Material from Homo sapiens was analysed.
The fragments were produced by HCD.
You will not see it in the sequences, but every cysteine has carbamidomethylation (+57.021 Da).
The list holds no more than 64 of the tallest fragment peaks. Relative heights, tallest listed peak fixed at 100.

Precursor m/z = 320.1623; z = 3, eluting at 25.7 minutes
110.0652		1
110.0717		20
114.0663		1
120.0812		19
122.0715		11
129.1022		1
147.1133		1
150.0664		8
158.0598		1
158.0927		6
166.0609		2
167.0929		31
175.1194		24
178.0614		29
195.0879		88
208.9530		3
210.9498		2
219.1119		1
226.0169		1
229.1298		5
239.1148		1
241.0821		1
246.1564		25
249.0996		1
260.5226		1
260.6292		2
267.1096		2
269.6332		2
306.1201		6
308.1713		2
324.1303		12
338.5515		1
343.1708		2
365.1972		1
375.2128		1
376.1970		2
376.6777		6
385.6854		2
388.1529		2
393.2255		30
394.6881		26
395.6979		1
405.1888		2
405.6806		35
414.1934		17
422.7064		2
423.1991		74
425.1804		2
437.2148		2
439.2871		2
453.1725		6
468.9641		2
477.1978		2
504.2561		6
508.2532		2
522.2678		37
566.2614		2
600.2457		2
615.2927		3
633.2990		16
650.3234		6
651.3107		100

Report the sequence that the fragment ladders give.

The neutral mass of the precursor (m/z 320.1623, 3+) is 957.465 Da.

The y series is read from the C-terminus and starts from water plus a proton (19.018):
y1 175.1194: +156.1016 = R
y2 246.1564: +71.0370 = A
y3 393.2255: +147.0691 = F
y4 522.2678: +129.0423 = E
y5 651.3107: +129.0429 = a gap consistent with E
Delta mass, final y ion to intact peptide (MH+): 307.16 = a gap that this step does not resolve

b ladder as read from the N-terminus, with a proton (1.007) as the base:
b 308.1713: +307.1640 = a gap that this step does not resolve
b 437.2148: +129.0435 = a gap consistent with E
b 566.2614: +129.0466 = E
From the last b ion up to MH+ less water: 374.20 = a gap that this step does not resolve

Reading, N- to C-terminus: [gap 307.1640][gap 129.0435]EFAR (unresolved stretches are given as masses).

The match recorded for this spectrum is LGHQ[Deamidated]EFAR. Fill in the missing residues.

LGH accounts for the 307.1640 gap (calc. 307.164).
Q[Deamidated] accounts for the 129.0435 gap (calc. 129.043).
Calculated mass 957.467 Da; observed 957.465 Da.

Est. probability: 99%
Peak labels:
651.3107  y5
195.0879  int(GH)
423.1991  y7(2+)
522.2678  y4
167.0929  int(GH-CO)
393.2255  y3
394.6881  y6(2+)
246.1564  y2
175.1194  y1
110.0717  imm. H
120.0812  imm. F
414.1934  y7-H2O(2+)
633.2990  y5-H2O
324.1303  int(GHQ[Deamidated])
158.0927  y1-NH3
453.1725  int(GHQ[Deamidated]E)
504.2561  y4-H2O
229.1298  y2-NH3
308.1713  b3
566.2614  b5
376.1970  y3-NH3
437.2148  b4
385.6854  y6-H2O(2+)
267.1096  int(HQ[Deamidated])
477.1978  int(Q[Deamidated]EFA)
239.1148  int(HQ[Deamidated]-CO)
219.1119  b4(2+)
375.2128  y3-H2O